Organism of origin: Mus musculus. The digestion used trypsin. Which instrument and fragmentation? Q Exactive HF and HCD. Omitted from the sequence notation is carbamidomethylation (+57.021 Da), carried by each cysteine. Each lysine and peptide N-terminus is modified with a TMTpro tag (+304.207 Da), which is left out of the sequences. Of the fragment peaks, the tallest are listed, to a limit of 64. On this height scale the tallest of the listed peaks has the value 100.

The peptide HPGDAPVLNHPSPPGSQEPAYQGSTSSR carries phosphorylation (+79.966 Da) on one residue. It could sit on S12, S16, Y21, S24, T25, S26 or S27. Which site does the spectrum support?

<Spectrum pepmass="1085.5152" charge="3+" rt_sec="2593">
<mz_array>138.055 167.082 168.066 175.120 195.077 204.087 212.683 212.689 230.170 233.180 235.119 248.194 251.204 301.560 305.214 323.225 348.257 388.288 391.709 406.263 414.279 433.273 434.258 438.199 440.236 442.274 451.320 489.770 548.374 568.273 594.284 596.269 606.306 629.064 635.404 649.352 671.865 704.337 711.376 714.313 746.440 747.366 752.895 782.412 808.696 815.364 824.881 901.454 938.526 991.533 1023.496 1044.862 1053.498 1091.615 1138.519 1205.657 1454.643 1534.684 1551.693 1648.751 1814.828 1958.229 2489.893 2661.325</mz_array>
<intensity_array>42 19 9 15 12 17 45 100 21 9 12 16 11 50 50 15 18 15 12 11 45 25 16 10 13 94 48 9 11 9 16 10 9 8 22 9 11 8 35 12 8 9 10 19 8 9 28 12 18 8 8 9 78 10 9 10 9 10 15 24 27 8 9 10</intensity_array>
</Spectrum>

Modification site S12, peptide HPGDAPVLNHPS[Phospho]PPGSQEPAYQGSTSSR. y16(2+) at 824.881, y15 at 1551.693 and y16 at 1648.751 can be matched with the modification on S12, but not with it on S16. y16(2+) at 824.881, y10 at 1053.498 and y16 at 1648.751 can be matched with the modification on S12, but not with it on Y21. The assignment to S12 agrees with y16(2+) at 824.881, y10 at 1053.498 and y16 at 1648.751, while the assignment to S24 does not.

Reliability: very high
Assignments: b1 (442.274); y10 (1053.498); whole tag (305.214); a1 (414.279); b4 (711.376); y16(2+) (824.881); y18-98 (1814.828); y16 (1648.751); b5 (782.412); y6 (594.284); y1 (175.120); y15 (1551.693); b6(2+) (440.236); b5(2+) (391.709); b10(2+) (671.865); y15-17 (1534.684); b9 (1205.657); int. PPGSQE (596.269); int. PGDAP (438.199); b8 (1091.615); b7(2+) (489.770); y14 (1454.643); y7-18 (704.337)